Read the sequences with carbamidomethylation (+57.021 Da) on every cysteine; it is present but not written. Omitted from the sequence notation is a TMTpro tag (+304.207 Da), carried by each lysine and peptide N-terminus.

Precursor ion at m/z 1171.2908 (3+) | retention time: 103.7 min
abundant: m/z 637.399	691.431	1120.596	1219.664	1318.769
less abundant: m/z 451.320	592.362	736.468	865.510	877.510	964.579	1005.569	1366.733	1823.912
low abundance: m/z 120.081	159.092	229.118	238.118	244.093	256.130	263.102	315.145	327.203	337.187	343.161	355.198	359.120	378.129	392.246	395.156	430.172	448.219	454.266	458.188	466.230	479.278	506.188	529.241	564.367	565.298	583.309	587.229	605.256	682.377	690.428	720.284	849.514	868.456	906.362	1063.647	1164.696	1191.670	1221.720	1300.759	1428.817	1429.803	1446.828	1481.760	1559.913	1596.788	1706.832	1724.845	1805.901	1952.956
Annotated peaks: y1 (451.320), y2 (637.399), y3 (736.468), y4 (865.510), y5 (964.579), y6 (1063.647), y7 (1164.696), y8 (1221.720), y9 (1318.769), y10 (1446.828), y11 (1559.913), b1 (392.246), b2 (479.278), b3 (592.362), b4 (691.431), b5 (877.510), b6 (1005.569), b7 (1120.596), b8 (1219.664), b9 (1366.733), b10 (1481.760), b11 (1596.788), b12 (1724.845), b13 (1823.912), b14 (1952.956), y9-H2O (1300.759), y10-H2O (1428.817), y10-NH3 (1429.803), b12-H2O (1706.832), b13-H2O (1805.901), a3 (564.367), a5 (849.514), a8 (1191.670), internal VE (229.118), internal PGT-H2O (238.118), internal QD (244.093), internal PGT (256.130), internal FD (263.102), internal WQ (315.145), internal QDV (343.161), internal PGTV (355.198), internal DDQ (359.120), internal FDD (378.129), internal WQD (430.172), internal PGTVV (454.266), internal DDQV (458.188), internal FDDQ (506.188), internal VWQD (529.241), internal PGTVVE (583.309), imm(F) (120.081), imm(W) (159.092)
Proposed peptide: SSIVWQDVFDDQVELQPGTVVEVWK (99%)
Modified residues: only the fixed ones
Formula: C149[13C]14H249N33[15N]4O48
Theoretical neutral mass: 3510.8532 Da
Precursor error: -0.7 ppm
Matched intensity: 94%
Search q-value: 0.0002
Residues whose order the peaks leave open: none

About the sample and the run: Biological source: Rattus norvegicus. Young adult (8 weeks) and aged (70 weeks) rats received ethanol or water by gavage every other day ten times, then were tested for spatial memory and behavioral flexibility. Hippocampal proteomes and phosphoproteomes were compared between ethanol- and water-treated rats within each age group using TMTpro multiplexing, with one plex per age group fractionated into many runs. Sample conditions: material: hippocampus; time: young adult (8 weeks old at start); tmt mix: ethanol gavage and water gavage rats; fraction: 24. Protein cleavage by trypsin. Source instrument: Q Exactive HF.